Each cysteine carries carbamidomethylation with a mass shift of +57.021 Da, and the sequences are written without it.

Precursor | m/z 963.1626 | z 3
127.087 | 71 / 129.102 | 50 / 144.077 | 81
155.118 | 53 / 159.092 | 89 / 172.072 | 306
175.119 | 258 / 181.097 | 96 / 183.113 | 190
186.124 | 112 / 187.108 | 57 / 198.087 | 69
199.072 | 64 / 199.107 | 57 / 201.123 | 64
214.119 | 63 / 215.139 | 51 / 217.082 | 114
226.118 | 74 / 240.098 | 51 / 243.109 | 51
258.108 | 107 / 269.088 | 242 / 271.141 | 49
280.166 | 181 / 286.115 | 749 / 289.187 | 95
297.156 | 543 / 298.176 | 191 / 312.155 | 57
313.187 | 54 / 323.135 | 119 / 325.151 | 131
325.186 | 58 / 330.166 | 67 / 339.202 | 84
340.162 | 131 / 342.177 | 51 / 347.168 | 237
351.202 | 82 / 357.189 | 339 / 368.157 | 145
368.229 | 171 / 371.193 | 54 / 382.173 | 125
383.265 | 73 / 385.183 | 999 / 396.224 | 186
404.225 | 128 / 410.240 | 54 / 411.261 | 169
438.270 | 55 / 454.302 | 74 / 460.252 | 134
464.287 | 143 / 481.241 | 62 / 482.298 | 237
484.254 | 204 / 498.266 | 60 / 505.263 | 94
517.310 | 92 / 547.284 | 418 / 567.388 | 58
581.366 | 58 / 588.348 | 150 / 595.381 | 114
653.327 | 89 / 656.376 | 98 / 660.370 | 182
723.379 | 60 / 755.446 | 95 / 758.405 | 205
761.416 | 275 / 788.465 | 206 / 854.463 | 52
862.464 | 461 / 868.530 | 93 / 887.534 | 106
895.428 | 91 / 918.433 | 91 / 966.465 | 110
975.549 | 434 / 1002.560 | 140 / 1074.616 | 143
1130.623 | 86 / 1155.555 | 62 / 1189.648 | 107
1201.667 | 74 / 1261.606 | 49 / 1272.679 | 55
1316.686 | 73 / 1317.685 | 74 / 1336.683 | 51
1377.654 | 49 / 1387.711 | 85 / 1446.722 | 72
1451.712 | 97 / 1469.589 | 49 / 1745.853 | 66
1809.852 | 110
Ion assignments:
175.12	y1 +R
347.17	y3 +GD
460.25	y4 +L
547.28	y5 +S
660.37	y6 +L
761.42	y7 +T
862.46	y8 +T
975.55	y9 +L
1074.62	y10 +V
1189.65	y11 +D
1336.68	y12 +M[+15.9949]
1451.71	y13 +D
1809.85	y17
172.07	b1 +[+43.0058]-Q
286.12	b2 +N
385.18	b3 +V
484.25	b4 +V
1272.68	y12-CH4SO
1387.71	y13-CH4SO
1745.85	y17-CH4SO
269.09	b2-NH3
368.16	b3-NH3
144.08	a1
357.19	a3
181.10	int(PT-H2O)
183.11	int(TV-H2O)
186.12	int(NV-CO)
199.11	int(PT)
201.12	int(TV)
214.12	int(NV)
215.14	int(LT)
280.17	int(VPT-H2O)
298.18	int(VPT)
313.19	int(NVV)
410.24	int(NVVP)
411.26	int(PTVL)
482.30	int(PTVLA)
595.38	int(PTVLAL)
Candidates:
1) [+43.0058]-QNVVPTVLALGSDVDM[+15.9949]DVLTTLSLGDR: 90%
Chemical formula: C122H207N33O45S
Calculated mass: 2886.4645 Da
Backbone bonds with an ion: 17 of 26
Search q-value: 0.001
Source protein: Collagen alpha-2(VI) chain (COL6A2, P12110)
Residues: 967-993
Taxon: Homo sapiens
Stretches of unproven order: P5-L10, G11-V14, G25-D26

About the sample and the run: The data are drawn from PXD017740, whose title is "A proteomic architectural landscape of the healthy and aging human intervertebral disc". Organism of origin: Homo sapiens. Recorded for this sample: material: intervertebral disc; extract: 4M guanidine hydrochloride extract, tryptic peptides; fraction: high pH reversed-phase fraction 2. The proteins underwent trypsin digestion. The instrument was Orbitrap Fusion Lumos, and the fragmentation method was HCD.